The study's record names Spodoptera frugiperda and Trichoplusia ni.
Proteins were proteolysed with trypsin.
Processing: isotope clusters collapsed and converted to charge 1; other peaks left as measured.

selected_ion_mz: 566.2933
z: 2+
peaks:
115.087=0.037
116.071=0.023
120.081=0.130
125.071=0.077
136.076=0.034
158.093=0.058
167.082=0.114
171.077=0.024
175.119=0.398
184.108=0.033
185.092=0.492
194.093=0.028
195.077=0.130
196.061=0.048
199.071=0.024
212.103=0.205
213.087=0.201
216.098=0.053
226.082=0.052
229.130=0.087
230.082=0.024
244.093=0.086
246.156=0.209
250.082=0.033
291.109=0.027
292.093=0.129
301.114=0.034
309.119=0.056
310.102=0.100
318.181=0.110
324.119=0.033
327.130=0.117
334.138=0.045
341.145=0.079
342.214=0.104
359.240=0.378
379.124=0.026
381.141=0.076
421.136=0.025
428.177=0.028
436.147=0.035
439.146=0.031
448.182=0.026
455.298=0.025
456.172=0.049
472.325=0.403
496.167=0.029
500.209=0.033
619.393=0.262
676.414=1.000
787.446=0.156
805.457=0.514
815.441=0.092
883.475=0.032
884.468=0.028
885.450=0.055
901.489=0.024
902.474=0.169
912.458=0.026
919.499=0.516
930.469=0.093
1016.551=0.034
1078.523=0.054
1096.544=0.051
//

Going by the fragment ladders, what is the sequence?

Given a precursor m/z of 566.2933 and a charge of 2+, the neutral mass equals 1130.572 Da.

y ions read from the C-terminal end; the starting point is water plus a proton (19.018):
y1 175.119: +156.101 = R
y2 246.156: +71.037 = A
y3 359.240: +113.084 = L/I
y4 472.325: +113.085 = L/I
y5 619.393: +147.068 = F
y6 676.414: +57.021 = G
y7 805.457: +129.043 = E
y8 919.499: +114.042 = N
y9 1016.551: +97.052 = P
From the final y ion to the full peptide (MH+): 115.03 = D

b series, read from the N-terminus, beginning at a proton (1.007):
b2 213.087: +212.080 = a gap consistent with D + P
b3 327.130: +114.043 = N
b4 456.172: +129.042 = E

For the matched peptide, DPNEGFILAR, the calculated mass is 1130.572 Da. The mass differences alone cannot distinguish L from I.

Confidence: 99%
Fragment annotation:
175.12,y_1
246.16,y_2
359.24,y_3
472.33,y_4
619.39,y_5
676.41,y_6
805.46,y_7
919.50,y_8
1016.55,y_9
213.09,b_2
327.13,b_3
456.17,b_4
158.09,y_1-NH3
229.13,y_2-NH3
342.21,y_3-NH3
455.30,y_4-NH3
787.45,y_7-H2O
901.49,y_8-H2O
902.47,y_8-NH3
195.08,b_2-H2O
309.12,b_3-H2O
310.10,b_3-NH3
439.15,b_4-NH3
496.17,b_5-NH3
185.09,a_2
428.18,a_4
184.11,PN-CO internal
212.10,PN internal
216.10,NE-CO internal
226.08,NE-H2O internal
244.09,NE internal
301.11,NEG internal
318.18,GFI internal
334.14,EGF internal
341.15,PNE internal
448.18,NEGF internal
120.08,imm. F